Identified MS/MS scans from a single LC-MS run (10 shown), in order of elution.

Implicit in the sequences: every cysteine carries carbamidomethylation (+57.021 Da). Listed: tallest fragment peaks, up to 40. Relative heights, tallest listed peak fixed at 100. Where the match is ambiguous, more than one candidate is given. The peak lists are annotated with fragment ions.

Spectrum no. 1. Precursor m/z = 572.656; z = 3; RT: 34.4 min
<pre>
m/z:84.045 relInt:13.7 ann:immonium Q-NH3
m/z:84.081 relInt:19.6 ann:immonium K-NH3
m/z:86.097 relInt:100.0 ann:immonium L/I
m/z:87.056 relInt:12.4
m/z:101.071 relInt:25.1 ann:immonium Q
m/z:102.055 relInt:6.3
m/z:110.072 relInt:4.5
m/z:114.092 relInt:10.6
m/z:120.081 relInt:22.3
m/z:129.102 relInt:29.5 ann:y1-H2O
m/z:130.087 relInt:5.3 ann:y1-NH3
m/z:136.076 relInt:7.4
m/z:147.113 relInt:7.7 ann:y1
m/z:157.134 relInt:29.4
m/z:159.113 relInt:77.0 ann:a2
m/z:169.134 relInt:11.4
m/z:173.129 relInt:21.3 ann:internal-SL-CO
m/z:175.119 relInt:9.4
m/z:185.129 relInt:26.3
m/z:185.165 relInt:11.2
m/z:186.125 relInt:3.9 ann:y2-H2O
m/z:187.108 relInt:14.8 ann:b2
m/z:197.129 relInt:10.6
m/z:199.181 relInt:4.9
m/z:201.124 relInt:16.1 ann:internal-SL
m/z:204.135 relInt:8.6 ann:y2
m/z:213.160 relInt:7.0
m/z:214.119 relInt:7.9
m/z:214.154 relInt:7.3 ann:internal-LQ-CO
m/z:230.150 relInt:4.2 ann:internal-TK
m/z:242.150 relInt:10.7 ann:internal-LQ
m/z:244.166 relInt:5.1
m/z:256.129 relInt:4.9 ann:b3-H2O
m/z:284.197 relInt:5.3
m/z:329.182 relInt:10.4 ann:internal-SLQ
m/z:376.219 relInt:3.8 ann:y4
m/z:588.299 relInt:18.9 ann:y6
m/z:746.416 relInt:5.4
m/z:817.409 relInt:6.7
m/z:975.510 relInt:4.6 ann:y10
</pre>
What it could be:
* SVSLQLISATKPDATGK (prob. 90%)
Calculated monoisotopic mass: 1714.9465 Da; Observed mass: 1714.946 Da

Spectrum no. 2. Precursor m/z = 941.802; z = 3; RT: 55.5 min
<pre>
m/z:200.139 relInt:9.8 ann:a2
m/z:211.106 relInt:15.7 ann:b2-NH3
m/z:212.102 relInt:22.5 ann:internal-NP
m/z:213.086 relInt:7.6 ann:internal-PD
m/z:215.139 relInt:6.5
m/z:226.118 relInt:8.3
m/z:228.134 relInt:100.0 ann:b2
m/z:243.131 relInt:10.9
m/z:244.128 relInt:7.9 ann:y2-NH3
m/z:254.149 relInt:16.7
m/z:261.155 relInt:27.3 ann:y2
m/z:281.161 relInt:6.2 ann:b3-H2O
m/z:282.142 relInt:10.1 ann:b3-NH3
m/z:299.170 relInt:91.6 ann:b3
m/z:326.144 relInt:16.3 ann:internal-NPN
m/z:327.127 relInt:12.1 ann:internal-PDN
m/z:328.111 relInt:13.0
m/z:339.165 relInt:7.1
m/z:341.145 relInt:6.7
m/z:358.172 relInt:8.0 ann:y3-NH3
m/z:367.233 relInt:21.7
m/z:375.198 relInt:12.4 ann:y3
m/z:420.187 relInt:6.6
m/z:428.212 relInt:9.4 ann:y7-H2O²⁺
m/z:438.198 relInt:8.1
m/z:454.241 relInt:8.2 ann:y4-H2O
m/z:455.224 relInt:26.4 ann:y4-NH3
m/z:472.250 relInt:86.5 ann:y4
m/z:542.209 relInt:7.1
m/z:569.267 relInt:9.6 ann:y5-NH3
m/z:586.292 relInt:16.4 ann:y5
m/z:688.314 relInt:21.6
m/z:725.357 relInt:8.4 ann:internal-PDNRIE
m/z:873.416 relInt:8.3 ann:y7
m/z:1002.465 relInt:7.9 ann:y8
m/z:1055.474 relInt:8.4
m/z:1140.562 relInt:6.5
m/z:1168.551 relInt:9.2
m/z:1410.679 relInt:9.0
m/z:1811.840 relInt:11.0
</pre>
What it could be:
* LNALEPDNRIESEGGLIETWNPNNK (prob. 90%)
Calculated monoisotopic mass: 2822.3835 Da; Observed mass: 2822.384 Da

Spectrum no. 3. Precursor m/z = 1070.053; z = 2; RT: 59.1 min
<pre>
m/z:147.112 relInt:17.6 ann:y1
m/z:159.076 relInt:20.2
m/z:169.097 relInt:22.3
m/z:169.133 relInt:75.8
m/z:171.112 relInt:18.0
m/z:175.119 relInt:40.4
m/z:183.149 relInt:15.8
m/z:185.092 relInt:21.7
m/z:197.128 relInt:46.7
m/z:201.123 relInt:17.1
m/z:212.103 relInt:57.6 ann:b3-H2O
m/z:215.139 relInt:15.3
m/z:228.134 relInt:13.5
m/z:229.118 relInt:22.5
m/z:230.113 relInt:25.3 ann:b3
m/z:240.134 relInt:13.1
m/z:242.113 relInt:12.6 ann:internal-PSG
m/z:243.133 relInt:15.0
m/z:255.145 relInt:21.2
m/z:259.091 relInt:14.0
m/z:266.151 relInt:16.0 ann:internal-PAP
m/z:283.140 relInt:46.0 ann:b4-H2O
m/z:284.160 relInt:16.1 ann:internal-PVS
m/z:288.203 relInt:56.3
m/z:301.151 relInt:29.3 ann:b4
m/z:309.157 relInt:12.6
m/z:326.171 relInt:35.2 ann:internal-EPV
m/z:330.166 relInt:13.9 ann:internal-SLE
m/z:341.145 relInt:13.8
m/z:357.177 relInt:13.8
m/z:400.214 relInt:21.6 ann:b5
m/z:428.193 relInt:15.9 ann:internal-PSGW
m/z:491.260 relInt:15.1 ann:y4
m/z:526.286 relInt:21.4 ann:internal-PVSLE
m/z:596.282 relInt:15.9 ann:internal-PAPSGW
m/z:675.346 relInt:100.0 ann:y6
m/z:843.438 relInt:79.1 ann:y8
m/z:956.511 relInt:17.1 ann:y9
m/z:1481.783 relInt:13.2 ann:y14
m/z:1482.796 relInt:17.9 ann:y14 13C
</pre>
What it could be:
* AASAVEEPVSLELPAPSGWTK (prob. 90%)
Calculated monoisotopic mass: 2138.0895 Da; Observed mass: 2138.091 Da

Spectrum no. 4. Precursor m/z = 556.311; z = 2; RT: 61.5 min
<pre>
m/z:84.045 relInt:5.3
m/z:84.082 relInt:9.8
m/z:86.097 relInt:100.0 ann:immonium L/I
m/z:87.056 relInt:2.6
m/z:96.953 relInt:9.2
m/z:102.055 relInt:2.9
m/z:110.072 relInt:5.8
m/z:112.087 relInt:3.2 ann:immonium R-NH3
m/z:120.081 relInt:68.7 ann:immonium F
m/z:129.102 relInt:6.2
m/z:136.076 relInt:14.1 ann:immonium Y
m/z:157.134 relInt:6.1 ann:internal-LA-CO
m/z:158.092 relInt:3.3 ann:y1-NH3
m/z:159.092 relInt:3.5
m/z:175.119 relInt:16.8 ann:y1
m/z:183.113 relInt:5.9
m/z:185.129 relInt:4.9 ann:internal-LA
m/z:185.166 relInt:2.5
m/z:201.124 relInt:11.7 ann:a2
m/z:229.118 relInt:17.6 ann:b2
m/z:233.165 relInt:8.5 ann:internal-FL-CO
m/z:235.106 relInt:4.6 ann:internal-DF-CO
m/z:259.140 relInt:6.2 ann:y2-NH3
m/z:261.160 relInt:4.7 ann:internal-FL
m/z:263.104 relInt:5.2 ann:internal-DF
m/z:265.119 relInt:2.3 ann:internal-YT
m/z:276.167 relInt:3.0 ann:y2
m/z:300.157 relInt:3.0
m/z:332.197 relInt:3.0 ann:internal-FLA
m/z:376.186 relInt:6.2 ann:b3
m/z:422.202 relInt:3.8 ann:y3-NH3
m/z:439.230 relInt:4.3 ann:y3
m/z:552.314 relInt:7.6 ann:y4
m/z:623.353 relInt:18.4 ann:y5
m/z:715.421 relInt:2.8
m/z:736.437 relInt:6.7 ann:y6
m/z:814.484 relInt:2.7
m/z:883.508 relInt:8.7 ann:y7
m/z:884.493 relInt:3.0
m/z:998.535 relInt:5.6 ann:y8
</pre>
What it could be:
* IDFLALYTR (prob. 99%)
Calculated monoisotopic mass: 1110.6073 Da; Observed mass: 1110.607 Da

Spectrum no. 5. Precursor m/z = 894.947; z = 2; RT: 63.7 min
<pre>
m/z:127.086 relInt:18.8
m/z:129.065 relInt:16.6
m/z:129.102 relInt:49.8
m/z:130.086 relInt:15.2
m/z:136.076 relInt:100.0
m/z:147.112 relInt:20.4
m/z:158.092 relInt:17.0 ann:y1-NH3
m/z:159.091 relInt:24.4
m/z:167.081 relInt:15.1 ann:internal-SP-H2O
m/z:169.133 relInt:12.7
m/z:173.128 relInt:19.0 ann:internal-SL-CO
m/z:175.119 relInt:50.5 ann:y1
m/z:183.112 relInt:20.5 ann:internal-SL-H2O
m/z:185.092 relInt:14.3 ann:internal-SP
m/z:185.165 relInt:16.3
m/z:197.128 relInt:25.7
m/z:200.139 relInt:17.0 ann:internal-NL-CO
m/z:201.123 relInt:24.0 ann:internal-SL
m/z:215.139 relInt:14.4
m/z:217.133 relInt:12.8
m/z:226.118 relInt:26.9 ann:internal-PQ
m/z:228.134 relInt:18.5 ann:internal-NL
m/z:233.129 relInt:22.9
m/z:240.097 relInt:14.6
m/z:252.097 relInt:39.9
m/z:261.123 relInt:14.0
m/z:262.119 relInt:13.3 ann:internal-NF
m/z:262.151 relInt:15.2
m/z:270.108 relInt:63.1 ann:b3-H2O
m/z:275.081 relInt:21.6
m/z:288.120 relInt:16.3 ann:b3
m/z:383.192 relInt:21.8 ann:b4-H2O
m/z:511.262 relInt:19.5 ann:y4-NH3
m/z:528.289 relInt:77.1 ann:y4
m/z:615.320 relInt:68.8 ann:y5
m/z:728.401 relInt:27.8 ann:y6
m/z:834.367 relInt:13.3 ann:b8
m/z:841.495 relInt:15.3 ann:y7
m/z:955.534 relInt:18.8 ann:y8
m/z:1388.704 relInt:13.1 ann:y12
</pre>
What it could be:
* (+42.01)-ASSLGDNFNLLSPQQR (prob. 99%)
Calculated monoisotopic mass: 1787.8802 Da; Observed mass: 1787.879 Da

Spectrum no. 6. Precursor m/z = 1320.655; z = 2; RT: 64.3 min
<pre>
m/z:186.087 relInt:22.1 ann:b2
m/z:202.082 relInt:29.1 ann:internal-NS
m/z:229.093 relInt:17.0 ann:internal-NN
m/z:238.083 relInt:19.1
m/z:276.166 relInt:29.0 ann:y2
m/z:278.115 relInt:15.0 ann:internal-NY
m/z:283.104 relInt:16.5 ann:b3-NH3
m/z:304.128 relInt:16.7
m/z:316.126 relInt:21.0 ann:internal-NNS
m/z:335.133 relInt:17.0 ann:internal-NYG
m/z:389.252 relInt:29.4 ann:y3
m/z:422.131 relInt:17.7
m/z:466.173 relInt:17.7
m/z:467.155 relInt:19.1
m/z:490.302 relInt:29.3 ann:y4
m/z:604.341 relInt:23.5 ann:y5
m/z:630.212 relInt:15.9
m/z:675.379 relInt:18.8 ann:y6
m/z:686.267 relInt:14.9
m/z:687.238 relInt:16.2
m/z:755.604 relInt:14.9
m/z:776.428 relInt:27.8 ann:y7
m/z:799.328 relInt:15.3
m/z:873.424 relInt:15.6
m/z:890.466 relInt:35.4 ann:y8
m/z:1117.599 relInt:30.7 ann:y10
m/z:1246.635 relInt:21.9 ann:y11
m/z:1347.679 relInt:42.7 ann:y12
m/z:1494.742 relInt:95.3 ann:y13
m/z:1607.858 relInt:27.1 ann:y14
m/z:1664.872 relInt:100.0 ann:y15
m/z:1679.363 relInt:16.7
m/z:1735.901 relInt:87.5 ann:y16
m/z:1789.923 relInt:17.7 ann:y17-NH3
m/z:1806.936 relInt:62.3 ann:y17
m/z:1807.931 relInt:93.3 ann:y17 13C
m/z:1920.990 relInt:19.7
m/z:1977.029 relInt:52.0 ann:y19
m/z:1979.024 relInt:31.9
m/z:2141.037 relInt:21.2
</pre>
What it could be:
* ANNSNYGLAAGIFTENLNTANTLTR (prob. 99%)
Calculated monoisotopic mass: 2639.2940 Da; Observed mass: 2639.295 Da

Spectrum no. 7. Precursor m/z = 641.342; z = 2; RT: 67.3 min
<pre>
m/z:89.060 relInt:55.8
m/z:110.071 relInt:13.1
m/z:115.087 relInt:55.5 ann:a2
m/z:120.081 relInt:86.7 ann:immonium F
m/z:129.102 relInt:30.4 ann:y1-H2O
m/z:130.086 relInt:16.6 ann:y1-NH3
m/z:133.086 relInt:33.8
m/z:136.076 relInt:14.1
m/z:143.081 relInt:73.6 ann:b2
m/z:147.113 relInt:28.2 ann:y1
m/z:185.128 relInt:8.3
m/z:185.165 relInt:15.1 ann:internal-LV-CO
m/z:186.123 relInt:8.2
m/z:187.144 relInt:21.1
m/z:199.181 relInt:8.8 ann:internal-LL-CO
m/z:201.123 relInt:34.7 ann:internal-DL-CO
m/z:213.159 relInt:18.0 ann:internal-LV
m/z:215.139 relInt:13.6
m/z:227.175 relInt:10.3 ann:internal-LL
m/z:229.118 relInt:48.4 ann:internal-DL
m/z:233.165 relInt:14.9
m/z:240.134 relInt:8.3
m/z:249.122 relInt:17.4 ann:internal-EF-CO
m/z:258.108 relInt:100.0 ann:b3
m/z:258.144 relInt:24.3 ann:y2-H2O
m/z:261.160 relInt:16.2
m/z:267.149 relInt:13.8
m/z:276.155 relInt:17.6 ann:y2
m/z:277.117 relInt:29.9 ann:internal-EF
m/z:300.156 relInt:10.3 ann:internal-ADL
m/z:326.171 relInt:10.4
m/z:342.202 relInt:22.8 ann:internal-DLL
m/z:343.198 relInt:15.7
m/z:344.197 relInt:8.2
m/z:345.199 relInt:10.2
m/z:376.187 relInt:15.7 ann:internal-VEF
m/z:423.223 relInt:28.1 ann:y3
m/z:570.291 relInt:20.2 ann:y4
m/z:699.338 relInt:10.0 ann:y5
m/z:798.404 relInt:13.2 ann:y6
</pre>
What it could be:
* AADLLVEFFEK (prob. 99%)
Calculated monoisotopic mass: 1280.6653 Da; Observed mass: 1280.669 Da

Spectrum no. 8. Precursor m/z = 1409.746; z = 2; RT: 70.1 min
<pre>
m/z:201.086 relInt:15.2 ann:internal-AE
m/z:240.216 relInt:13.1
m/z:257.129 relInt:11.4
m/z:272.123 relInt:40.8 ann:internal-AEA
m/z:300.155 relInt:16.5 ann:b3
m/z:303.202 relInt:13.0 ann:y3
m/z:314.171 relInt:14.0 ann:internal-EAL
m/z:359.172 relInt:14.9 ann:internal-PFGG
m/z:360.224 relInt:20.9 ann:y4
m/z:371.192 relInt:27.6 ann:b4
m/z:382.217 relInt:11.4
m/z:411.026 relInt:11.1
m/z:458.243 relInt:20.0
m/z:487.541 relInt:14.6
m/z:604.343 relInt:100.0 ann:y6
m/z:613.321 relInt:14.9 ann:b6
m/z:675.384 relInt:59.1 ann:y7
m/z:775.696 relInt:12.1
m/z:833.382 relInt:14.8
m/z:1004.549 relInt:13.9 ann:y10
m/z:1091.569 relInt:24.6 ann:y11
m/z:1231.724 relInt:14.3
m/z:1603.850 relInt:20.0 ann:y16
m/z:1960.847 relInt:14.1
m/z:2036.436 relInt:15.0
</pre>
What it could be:
* VAEALEYGLVGINEGVISTEVAPFGGVK (prob. 90%)
Calculated monoisotopic mass: 2817.4800 Da; Observed mass: 2817.477 Da

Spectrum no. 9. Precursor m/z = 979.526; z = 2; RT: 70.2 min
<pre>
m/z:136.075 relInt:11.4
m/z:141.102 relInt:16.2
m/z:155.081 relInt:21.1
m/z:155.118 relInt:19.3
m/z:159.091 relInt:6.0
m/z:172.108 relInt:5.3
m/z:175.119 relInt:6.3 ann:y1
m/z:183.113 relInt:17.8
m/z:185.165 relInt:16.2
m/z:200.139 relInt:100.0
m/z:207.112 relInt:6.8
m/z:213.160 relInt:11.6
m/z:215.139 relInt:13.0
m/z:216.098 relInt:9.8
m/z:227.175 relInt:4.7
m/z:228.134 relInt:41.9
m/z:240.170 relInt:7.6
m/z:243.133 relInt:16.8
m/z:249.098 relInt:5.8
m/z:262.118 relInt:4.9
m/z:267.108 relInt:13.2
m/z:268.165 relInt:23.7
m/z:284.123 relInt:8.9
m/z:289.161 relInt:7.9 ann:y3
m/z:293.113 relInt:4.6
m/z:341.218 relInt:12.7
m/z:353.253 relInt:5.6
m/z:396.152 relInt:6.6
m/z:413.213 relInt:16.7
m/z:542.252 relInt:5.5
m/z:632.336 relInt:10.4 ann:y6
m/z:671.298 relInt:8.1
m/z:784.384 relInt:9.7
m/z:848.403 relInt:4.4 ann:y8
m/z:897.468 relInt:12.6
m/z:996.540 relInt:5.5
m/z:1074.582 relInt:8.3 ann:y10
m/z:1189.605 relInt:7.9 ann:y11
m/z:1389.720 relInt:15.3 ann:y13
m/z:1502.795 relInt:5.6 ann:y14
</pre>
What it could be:
* TSPGLISIDLLTDTIEGGR (prob. 90%)
Calculated monoisotopic mass: 1957.0368 Da; Observed mass: 1957.037 Da

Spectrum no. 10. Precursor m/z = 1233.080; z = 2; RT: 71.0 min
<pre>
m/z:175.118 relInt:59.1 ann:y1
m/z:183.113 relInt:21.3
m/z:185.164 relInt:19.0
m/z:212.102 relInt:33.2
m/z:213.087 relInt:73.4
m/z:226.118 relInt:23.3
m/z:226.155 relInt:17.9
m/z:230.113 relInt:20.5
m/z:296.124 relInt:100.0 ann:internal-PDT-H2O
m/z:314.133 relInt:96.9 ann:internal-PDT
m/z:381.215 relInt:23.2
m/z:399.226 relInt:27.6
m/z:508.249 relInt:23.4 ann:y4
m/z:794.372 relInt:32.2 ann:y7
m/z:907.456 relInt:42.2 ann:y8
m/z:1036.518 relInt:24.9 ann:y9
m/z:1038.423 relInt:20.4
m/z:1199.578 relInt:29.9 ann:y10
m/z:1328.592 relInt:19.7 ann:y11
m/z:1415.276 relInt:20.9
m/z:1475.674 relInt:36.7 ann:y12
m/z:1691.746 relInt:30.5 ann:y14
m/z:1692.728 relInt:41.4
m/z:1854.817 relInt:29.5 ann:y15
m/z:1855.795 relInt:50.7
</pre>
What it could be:
* LAPDTLYSEFEYELQGTGFER (prob. 99%)
Calculated monoisotopic mass: 2464.1434 Da; Observed mass: 2464.145 Da

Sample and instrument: Protease for the digest: trypsin. Fragmentation | HCD.